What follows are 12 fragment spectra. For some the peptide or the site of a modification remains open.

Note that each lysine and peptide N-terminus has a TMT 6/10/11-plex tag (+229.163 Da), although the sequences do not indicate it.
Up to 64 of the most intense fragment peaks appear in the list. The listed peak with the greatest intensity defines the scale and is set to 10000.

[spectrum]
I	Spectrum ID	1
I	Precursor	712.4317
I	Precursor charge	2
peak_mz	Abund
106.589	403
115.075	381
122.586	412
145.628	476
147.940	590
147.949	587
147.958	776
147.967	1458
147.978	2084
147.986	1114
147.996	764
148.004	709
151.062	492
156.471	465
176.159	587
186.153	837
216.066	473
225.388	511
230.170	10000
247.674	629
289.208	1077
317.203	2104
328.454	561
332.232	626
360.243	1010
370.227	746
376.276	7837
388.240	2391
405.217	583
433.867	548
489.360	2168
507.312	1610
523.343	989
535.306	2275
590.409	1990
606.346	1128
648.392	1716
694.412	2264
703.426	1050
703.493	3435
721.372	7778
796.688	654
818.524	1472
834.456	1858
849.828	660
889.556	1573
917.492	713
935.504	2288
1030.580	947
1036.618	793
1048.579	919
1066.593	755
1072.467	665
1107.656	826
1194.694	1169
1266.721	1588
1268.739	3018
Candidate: SAFADLTIK
Certainty: 99%
PTMs: only the fixed ones
Precursor error: +0.0 ppm
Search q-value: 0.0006
Source protein: Multivesicular body subunit 12A (MVB12A, A0A8C0SNJ0)
Measured neutral mass: 1422.849 Da
Interpreted peaks:
230.170  whole tag
289.208  a1
317.203  b1
360.243  a2
370.227  b2-18
376.276  y1
388.240  b2
489.360  y2
507.312  a3
535.306  b3
590.409  y3
606.346  b4
703.426  parent-18^2
703.493  y4
721.372  b5
818.524  y5
834.456  b6
889.556  y6
917.492  b7-18
935.504  b7
1030.580  b8-18
1036.618  y7
1048.579  b8
1107.656  y8

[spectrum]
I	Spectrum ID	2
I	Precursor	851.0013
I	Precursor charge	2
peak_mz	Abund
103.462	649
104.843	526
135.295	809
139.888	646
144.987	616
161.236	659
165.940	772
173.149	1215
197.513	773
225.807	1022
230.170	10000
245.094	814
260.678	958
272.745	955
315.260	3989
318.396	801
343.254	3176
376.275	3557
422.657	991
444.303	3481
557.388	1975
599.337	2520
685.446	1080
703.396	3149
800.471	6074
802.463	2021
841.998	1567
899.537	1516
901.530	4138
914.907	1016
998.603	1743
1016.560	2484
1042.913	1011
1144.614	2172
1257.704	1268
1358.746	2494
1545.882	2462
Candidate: ITLQDVVSH[Oxidation]SK
Certainty: 70%
Lower-ranked matches: another sequence or form 30%
Measured neutral mass: 1699.988 Da
Interpreted peaks:
230.170  whole tag
315.260  a1
343.254  b1
376.275  y1
444.303  b2
557.388  b3
599.337  y3-17
685.446  b4
703.396  y4
800.471  b5
802.463  y5
841.998  parent-18^2
899.537  b6
901.530  y6
998.603  b7
1016.560  y7
1144.614  y8
1257.704  y9
1358.746  y10

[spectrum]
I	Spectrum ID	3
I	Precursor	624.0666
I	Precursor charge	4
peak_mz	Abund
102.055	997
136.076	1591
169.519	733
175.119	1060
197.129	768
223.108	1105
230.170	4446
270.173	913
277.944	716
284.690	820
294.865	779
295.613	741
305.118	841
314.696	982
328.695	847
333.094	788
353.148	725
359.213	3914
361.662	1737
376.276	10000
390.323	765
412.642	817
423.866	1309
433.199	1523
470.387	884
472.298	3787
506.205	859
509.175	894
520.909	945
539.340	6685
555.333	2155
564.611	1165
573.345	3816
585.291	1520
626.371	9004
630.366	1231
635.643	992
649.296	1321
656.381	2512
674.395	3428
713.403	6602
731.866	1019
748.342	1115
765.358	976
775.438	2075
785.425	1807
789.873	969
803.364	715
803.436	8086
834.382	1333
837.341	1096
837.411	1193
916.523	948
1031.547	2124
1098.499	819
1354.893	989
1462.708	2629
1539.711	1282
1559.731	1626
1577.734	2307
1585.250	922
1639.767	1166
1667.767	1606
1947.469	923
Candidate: ELTTEIDNNIEQISSYK with a calcium ion in place of two protons (+37.947 Da) (unlocalised)
Certainty: 90%
Source protein: Keratin, type I cytoskeletal 10 (KRT10, P13645)
Measured neutral mass: 2492.237 Da
Interpreted peaks:
102.055  imm E
136.076  imm Y
230.170  whole tag
270.173  y2^2
359.213  b1
376.276  y1
472.298  b2
539.340  y2
555.333  b3-18
573.345  b3
626.371  y3
656.381  b4-18
674.395  b4
713.403  y4
775.438  a5
785.425  b5-18
803.436  b5
916.523  b6
1031.547  b7
1462.708  y10
1539.711  b11
1559.731  y11-18
1577.734  y11
1639.767  a12
1667.767  b12

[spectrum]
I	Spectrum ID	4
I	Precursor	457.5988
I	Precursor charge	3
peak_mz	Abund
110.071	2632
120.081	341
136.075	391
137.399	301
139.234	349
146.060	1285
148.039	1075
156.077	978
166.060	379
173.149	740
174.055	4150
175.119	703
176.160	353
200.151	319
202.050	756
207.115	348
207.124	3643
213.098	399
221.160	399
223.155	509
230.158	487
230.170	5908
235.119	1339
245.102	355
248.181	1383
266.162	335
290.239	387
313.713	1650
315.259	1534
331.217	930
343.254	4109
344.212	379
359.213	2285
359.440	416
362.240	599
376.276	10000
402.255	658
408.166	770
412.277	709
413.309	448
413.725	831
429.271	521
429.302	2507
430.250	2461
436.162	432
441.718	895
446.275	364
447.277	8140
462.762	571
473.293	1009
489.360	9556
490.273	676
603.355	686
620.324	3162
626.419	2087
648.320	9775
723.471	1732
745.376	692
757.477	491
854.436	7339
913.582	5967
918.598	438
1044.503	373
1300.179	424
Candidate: EAW[Dioxidation]PHIK
Certainty: 90%
PTMs: dioxidation on W3
Precursor error: -1.0 ppm
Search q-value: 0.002
Source protein: 6-phosphogluconate dehydrogenase, decarboxylating (PGD, A0A8C0NZ22)
Measured neutral mass: 1369.775 Da
Interpreted peaks:
110.071  imm H
207.124  int. PH-28
230.170  whole tag
235.119  int. PH
313.713  y3^2
331.217  a1
359.213  b1
362.240  y4^2
376.276  y1
402.255  a2
430.250  b2
441.718  b5^2
462.762  y5-17^2
489.360  y2
620.324  a3
626.419  y3
648.320  b3
723.471  y4
745.376  b4

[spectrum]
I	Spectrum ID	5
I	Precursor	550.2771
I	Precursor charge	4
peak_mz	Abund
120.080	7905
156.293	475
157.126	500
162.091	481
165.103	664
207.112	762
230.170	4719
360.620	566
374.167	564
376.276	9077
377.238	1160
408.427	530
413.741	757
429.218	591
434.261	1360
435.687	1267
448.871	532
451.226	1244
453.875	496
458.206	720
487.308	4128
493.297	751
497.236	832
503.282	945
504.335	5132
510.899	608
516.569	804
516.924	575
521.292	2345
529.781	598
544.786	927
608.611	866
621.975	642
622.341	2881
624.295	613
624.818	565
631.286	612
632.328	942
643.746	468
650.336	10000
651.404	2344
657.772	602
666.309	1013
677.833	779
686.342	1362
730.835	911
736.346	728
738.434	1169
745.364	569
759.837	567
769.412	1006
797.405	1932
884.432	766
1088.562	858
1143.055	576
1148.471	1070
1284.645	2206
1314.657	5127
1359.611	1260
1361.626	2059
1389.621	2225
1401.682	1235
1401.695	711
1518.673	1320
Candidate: FGSEFSPELQASFQK and a calcium ion in place of two protons (+37.947 Da), position not fixed by the fragments
Certainty: 90%
Source protein: Hemoglobin fetal subunit beta (P02081)
Measured neutral mass: 2197.079 Da
Interpreted peaks:
120.080  imm F
230.170  whole tag
376.276  y1
377.238  b1
434.261  b2
487.308  y2-17
493.297  a3
503.282  b3-18
504.335  y2
521.292  b3
622.341  a4
632.328  b4-18
650.336  b4
651.404  y3
738.434  y4
769.412  a5
797.405  b5
884.432  b6
1148.471  b8
1314.657  y9
1361.626  a10
1389.621  b10
1401.695  y10

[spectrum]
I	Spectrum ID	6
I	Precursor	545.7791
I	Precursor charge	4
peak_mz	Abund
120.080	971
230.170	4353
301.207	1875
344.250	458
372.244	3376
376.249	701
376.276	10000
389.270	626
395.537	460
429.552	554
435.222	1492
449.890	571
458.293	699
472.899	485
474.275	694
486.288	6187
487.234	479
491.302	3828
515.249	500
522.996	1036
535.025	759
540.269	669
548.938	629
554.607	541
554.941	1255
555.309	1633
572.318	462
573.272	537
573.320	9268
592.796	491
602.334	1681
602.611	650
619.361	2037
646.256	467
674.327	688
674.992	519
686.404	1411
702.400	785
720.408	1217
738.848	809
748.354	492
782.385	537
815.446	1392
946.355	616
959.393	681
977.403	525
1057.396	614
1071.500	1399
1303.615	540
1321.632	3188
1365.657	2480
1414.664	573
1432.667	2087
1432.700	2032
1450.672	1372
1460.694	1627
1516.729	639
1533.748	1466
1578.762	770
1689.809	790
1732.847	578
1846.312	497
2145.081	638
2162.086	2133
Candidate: no peptide assigned
Measured neutral mass: 2179.087 Da

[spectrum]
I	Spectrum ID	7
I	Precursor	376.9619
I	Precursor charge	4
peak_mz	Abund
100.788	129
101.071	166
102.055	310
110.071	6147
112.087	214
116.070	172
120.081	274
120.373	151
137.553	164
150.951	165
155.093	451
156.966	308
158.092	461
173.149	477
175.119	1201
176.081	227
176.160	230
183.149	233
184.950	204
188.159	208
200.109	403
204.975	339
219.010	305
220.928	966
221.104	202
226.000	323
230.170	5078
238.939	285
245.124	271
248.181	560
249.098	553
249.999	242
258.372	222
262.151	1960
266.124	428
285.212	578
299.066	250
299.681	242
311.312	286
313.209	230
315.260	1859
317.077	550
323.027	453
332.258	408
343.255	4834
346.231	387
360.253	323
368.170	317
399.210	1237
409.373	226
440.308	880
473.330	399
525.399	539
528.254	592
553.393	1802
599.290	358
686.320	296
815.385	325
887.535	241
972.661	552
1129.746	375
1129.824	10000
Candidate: IPLHQSAEHSR isolated at M+1
Certainty: 99%
PTMs: only the fixed ones
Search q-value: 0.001
Measured neutral mass: 1503.818 Da (M+1 peak)
Interpreted peaks:
101.071  imm Q
102.055  imm E
110.071  imm H
112.087  imm R-17
158.092  y1-17
175.119  y1
200.109  y3^2
230.170  whole tag
245.124  y2-17
262.151  y2
266.124  int. HQ
315.260  a1
343.255  b1
399.210  y3
440.308  b2
525.399  a3
528.254  y4
553.393  b3
599.290  y5
686.320  y6
887.535  b6-18

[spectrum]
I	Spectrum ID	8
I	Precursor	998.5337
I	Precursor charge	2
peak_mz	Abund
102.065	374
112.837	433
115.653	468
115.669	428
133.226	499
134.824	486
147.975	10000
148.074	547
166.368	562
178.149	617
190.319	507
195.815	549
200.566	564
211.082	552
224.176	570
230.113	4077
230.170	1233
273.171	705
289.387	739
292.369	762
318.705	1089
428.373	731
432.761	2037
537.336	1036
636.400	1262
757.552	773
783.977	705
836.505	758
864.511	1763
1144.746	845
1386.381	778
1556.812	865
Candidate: GLHVVEVTYDDVPIPN
Certainty: 90%
PTMs: only the fixed ones
Precursor error: +0.6 ppm
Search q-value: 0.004
Source protein: Filamin B (FLNB, A0A8C0PEU4)
Measured neutral mass: 1995.053 Da
Interpreted peaks:
230.113  y2
230.170  whole tag
537.336  b3
636.400  b4
864.511  b6
1556.812  b12

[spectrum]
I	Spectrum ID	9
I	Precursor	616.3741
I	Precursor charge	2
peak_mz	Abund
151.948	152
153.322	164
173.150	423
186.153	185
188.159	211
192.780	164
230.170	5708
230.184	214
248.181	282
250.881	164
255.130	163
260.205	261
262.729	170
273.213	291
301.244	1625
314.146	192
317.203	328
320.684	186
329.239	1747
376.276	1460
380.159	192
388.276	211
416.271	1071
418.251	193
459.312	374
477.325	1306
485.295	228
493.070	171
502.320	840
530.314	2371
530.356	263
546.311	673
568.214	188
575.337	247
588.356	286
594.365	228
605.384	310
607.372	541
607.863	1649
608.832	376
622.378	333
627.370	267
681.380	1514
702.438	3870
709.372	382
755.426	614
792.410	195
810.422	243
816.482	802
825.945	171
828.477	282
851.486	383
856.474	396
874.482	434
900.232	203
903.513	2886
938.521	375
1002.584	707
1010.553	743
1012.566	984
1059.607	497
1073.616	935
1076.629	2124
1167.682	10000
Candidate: VSNPQTK
Certainty: 99%
PTMs: only the fixed ones
Precursor error: -0.1 ppm
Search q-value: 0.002
Measured neutral mass: 1230.734 Da
Interpreted peaks:
230.170  whole tag
301.244  a1
329.239  b1
376.276  y1
388.276  a2
416.271  b2
459.312  y2-18
477.325  y2
502.320  a3
530.314  b3
588.356  y3-17
605.384  y3
607.372  parent-18^2
607.863  parent-17^2
627.370  b4
702.438  y4
755.426  b5
816.482  y5
828.477  a6
856.474  b6
903.513  y6

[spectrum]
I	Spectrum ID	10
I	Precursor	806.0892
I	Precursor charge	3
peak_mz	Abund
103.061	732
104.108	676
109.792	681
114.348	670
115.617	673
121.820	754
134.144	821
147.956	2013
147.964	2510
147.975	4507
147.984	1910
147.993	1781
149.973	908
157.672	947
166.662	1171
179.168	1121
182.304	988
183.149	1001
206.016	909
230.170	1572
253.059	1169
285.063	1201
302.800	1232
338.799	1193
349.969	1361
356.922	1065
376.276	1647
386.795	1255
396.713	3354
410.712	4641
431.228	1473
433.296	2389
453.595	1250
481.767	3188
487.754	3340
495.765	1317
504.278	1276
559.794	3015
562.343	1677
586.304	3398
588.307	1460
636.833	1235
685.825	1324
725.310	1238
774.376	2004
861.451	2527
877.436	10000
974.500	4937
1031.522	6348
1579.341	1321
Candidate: GEP[Oxidation]GPHGIQGPIGP[Oxidation]P[Oxidation]GEEGK
Certainty: 70%
Lower-ranked matches: another sequence or form 30%
Measured neutral mass: 2415.246 Da
Interpreted peaks:
230.170  whole tag
376.276  y1
410.712  b6^2
431.228  y6^2
433.296  y2
487.754  y7^2
495.765  b8^2
559.794  b9^2
562.343  y3
586.304  b4
588.307  b10^2
636.833  b11^2
861.451  y6
877.436  b7
974.500  y7
1031.522  y8

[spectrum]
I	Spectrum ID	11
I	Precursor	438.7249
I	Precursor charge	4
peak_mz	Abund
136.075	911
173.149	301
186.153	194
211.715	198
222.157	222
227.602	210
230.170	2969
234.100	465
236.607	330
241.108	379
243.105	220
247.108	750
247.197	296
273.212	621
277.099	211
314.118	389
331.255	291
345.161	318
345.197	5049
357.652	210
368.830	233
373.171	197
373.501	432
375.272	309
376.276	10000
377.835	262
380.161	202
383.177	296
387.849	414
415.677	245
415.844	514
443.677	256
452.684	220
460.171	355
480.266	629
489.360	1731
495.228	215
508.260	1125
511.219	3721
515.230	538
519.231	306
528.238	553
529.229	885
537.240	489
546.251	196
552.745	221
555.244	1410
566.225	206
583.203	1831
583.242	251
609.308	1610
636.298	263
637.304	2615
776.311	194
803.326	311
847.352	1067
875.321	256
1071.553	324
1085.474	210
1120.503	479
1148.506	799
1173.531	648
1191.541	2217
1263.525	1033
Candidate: DYETATLSDIK and a calcium ion in place of two protons (+37.947 Da), position not fixed by the fragments
Certainty: 90%
Source protein: Actinin alpha 4 (ACTN4, A0A8C0N6D7)
Measured neutral mass: 1750.870 Da
Interpreted peaks:
136.075  imm Y
230.170  whole tag
345.197  b1
376.276  y1
480.266  a2
489.360  y2
508.260  b2
1120.503  a8
1148.506  b8
1263.525  b9

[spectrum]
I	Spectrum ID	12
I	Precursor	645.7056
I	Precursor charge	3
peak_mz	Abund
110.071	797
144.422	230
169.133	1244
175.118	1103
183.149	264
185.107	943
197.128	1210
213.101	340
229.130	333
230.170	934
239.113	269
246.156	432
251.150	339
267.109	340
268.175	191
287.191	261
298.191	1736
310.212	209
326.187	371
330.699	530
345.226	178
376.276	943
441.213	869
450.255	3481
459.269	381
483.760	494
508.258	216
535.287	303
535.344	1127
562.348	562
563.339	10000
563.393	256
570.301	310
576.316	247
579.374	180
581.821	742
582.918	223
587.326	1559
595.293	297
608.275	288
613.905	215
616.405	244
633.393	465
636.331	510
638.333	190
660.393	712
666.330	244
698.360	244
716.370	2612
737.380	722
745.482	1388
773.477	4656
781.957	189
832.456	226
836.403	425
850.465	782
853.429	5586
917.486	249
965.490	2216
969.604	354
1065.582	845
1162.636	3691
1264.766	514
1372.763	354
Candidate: GYIPIPVIHEQNVAR
Certainty: 99%
PTMs: only the fixed ones
Precursor error: +0.5 ppm
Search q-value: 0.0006
Source protein: BAG family molecular chaperone regulator 3 (BAG3, A0A8C0TS59)
Measured neutral mass: 1934.095 Da
Interpreted peaks:
110.071  imm H
169.133  int. PV-28
175.118  y1
197.128  int. PV
229.130  y2-17
230.170  whole tag
239.113  int. HE-28
246.156  y2
251.150  int. IH
267.109  int. HE
287.191  b1
310.212  int. IPV
345.226  y3
450.255  b2
459.269  y4
483.760  y8^2
535.344  a3
563.339  b3
570.301  y5-17
576.316  int. PVIHE
581.821  y10^2
587.326  y5
660.393  b4
698.360  y6-18
716.370  y6
745.482  a5
773.477  b5
836.403  y7-17
853.429  y7
969.604  b7
1065.582  y9
1162.636  y10
1372.763  y12

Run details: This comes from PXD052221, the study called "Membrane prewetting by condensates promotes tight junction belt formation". The biological material was derived from Canis lupus familiaris. Time-resolved APEX2 proximity proteomics of ZO-1 in MDCK-II cells after a calcium switch, to follow how tight junction composition changes during belt assembly. Samples are compared with the calcium-depleted state (time zero) using TMT10plex labelling. The proteins had been digested by trypsin. MS/MS acquired on Orbitrap Fusion Lumos.